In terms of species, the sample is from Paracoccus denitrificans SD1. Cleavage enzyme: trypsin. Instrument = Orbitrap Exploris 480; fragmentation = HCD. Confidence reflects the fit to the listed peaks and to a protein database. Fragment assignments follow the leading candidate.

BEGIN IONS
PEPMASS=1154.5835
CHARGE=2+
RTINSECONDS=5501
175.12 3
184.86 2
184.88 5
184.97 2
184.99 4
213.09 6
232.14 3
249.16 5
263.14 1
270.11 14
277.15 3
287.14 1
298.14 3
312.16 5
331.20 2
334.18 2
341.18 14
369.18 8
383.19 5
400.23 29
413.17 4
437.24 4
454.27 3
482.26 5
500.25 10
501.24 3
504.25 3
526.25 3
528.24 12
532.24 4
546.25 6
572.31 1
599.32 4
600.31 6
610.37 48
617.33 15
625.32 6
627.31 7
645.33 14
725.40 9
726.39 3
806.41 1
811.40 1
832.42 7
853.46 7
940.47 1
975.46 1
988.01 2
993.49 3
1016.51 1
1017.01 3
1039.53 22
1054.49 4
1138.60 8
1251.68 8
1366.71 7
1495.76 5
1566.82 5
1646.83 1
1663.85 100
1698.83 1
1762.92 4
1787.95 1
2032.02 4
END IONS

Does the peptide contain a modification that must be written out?
No modification to report.

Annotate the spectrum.
175.12 (y_1 +R); 232.14 (y_2 +G); 400.23 (y_4 +PA); 610.37 (y_6 +PI); 725.40 (y_7 +D); 853.46 (y_8 +Q); 1039.53 (y_9 +W); 1138.60 (y_10 +V); 1251.68 (y_11 +L); 1366.71 (y_12 +D); 1495.76 (y_13 +E); 1663.85 (y_15 +PA); 832.42 (y_15²⁺); 1762.92 (y_16 +V); 988.01 (y_18²⁺ +PD); 2032.02 (y_19 +G); 1016.51 (y_19²⁺); 277.15 (b_2 +YL); 334.18 (b_3 +G); 546.25 (b_5 +PD); 645.33 (b_6 +V); 1646.83 (y_15-NH3); 528.24 (b_5-H2O); 627.31 (b_6-H2O); 249.16 (a_2); 617.33 (a_6); 213.09 (int(PD)); 270.11 (int(GPD)); 298.14 (int(PAE)); 312.16 (int(PDV)); 369.18 (int(GPDV)); 383.19 (int(LGPD)); 413.17 (int(PAED)); 526.25 (int(PAEDL)); 625.32 (int(PAEDLV)); 1017.01 (y_19²⁺ 13C)

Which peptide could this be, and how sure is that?
YLGPDVPAEDLVWQDPIPAGR, probability 0.99